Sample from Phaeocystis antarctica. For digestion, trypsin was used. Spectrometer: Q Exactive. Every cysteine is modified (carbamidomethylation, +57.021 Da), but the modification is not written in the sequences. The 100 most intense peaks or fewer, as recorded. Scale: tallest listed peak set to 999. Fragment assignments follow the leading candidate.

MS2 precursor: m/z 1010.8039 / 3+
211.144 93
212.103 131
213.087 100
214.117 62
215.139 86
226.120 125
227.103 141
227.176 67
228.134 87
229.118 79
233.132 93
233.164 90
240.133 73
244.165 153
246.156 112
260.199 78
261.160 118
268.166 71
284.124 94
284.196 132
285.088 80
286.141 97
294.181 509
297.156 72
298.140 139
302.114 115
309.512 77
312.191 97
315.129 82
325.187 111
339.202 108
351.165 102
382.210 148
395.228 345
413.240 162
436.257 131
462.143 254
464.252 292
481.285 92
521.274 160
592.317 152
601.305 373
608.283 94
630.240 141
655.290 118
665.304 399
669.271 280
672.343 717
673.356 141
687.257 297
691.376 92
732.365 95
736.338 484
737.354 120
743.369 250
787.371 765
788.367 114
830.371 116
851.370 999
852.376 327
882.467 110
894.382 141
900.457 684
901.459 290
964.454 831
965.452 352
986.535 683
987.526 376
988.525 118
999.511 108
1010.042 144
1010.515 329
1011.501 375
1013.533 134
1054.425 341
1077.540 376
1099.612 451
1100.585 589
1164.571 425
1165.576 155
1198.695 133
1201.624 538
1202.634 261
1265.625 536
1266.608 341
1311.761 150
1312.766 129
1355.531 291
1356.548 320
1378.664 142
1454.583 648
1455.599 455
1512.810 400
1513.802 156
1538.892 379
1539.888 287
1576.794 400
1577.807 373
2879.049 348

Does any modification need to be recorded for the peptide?
Yes, it has oxidation on M5 and oxidation on M23.

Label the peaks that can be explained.
m/z 246.156: y2 +AR
m/z 608.283: y5 +M[+15.9949]NT
m/z 665.304: y6 +G
m/z 736.338: y7 +A
m/z 851.370: y8 +D
m/z 964.454: y9 +I
m/z 1077.540: y10 +L
m/z 1164.571: y11 +S
m/z 1265.625: y12 +T
m/z 1576.794: y15 +PTI
m/z 261.160: b2 +IF
m/z 669.271: b5 +CTM[+15.9949]
m/z 894.382: b8 +GPA
m/z 1054.425: b9 +C
m/z 1355.531: b11 +WD
m/z 1454.583: b12 +V
m/z 601.305: y6-CH4SO
m/z 672.343: y7-CH4SO
m/z 787.371: y8-CH4SO
m/z 900.457: y9-CH4SO
m/z 1013.533: y10-CH4SO
m/z 1201.624: y12-CH4SO
m/z 1512.810: y15-CH4SO
m/z 233.164: a2
m/z 226.120: internal GPA
m/z 294.181: internal PTI-H2O
m/z 312.191: internal PTI
m/z 413.240: internal PTIT
m/z 462.143: internal CWD
m/z 788.367: y8-CH4SO isotope
m/z 852.376: y8 isotope
m/z 901.459: y9-CH4SO isotope
m/z 965.452: y9 isotope
m/z 1165.576: y11 isotope
m/z 1202.634: y12-CH4SO isotope
m/z 1455.599: b12 isotope
m/z 1513.802: y15-CH4SO isotope
m/z 1577.807: y15 isotope

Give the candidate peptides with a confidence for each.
{"IFCTM[+15.9949]GPACWDVPTITSLIDAGM[+15.9949]NTAR": "99%"}

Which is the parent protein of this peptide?
Pyruvate kinase (PANT1444_LOCUS8040, A0A7S0EFE3), residues 9 to 35 (other genes whose proteins hold it: 1).

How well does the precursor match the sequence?
The m/z should be 1010.7991 in theory, so the error is +4.7 ppm.